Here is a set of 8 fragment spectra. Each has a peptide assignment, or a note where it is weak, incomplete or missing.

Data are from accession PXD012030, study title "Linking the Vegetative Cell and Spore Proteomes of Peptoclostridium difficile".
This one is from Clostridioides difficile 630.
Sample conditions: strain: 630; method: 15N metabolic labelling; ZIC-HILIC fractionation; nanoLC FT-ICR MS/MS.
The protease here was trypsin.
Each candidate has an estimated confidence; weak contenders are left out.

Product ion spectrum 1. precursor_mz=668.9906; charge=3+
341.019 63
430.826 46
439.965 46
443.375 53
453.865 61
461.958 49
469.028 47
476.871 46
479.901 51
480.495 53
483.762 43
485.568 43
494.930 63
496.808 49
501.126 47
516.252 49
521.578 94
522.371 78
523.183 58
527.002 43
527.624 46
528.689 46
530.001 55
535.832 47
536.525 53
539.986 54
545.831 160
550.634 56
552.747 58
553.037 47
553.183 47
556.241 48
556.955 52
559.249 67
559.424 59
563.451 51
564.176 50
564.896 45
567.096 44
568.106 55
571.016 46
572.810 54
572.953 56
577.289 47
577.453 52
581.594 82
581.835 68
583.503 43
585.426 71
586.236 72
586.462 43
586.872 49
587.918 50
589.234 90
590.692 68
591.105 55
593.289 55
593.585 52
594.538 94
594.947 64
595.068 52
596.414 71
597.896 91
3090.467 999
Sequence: not identified

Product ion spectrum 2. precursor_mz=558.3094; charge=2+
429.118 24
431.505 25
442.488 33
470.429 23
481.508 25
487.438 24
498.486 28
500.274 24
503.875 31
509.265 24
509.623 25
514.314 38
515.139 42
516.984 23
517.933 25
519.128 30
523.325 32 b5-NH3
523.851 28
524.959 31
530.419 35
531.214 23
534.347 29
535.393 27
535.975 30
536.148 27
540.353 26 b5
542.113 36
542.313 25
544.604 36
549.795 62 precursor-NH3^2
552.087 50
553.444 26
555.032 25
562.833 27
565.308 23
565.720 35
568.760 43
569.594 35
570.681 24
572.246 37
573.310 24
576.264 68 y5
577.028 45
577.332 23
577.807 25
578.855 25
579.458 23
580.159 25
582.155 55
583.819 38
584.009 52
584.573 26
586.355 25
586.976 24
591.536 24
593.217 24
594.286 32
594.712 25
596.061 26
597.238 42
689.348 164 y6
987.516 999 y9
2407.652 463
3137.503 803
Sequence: KGIQIGENEK, 0.25; alternatively none of these, 0.75

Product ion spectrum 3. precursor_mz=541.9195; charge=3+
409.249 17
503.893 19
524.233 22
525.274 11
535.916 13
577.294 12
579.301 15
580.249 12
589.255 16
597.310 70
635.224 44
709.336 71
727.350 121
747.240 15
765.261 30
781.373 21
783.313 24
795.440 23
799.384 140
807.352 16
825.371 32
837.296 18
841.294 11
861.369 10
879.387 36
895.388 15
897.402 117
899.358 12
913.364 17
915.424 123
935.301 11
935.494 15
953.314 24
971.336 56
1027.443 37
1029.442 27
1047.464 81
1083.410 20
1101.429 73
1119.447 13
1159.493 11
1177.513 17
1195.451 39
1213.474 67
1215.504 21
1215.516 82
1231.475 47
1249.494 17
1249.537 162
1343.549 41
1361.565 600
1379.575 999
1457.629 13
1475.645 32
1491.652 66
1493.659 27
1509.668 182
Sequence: no confident match

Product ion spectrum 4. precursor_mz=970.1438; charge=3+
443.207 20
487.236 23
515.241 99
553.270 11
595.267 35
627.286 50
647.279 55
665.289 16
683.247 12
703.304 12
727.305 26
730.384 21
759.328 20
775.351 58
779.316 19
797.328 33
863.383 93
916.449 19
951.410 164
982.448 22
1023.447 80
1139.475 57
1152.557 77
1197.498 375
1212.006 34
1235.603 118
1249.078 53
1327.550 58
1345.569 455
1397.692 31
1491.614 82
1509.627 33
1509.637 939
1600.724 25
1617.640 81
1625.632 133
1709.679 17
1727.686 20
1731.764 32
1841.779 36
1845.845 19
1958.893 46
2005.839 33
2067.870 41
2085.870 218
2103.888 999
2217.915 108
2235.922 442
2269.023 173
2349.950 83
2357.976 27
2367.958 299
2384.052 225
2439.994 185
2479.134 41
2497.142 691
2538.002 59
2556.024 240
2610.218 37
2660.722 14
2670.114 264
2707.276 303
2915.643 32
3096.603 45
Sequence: no peptide assigned

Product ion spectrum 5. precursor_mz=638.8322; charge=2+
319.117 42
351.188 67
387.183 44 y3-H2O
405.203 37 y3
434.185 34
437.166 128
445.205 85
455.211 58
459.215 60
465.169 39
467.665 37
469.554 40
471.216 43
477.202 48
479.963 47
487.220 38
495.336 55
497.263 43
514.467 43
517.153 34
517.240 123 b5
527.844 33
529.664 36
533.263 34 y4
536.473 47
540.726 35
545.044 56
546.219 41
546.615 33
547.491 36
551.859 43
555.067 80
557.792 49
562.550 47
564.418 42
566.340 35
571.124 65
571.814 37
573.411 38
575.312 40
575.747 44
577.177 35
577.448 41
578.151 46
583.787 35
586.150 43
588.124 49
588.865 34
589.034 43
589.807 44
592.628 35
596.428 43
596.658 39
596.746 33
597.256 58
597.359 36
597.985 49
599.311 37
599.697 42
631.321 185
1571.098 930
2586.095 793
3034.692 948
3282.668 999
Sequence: AVSQMVKQEEK, 0.30; alternatively none of these, 0.70

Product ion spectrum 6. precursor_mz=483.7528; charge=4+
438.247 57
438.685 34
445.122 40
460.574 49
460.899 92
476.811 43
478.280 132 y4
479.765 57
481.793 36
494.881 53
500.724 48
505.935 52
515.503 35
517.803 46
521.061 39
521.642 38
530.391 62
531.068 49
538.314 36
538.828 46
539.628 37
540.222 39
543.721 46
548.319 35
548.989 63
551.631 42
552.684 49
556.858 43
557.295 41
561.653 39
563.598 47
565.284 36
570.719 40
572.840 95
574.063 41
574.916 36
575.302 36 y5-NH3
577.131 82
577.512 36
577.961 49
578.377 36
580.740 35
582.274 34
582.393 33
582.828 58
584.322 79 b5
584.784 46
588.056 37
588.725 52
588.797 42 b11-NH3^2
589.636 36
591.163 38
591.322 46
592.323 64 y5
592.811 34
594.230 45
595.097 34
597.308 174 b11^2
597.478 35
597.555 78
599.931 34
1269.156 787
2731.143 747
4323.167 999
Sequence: RAEINLSHSQGFNPHPK, 0.55; alternatively none of these, 0.45

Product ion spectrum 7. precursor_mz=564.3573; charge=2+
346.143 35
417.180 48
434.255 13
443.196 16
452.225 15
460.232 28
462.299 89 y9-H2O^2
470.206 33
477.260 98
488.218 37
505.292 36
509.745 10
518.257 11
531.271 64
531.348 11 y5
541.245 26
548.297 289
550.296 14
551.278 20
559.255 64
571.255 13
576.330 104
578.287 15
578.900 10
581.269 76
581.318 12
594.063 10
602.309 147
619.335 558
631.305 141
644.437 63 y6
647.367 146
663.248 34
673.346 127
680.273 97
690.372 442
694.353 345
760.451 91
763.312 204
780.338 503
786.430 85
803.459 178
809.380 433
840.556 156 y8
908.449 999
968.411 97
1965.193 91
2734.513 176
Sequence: VSTPVLLTAVK, 0.60; alternatively none of these, 0.40

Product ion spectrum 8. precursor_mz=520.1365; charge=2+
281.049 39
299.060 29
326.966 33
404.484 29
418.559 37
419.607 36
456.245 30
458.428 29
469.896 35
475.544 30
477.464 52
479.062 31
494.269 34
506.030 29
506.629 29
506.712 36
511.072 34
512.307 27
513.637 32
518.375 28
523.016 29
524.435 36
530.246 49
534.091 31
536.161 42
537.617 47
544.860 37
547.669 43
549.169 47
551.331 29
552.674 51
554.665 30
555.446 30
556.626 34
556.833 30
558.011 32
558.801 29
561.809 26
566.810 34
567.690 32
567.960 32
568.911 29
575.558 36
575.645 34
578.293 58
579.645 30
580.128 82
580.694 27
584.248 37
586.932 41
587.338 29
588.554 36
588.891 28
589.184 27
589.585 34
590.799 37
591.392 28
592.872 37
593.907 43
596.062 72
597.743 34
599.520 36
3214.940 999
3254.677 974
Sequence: unknown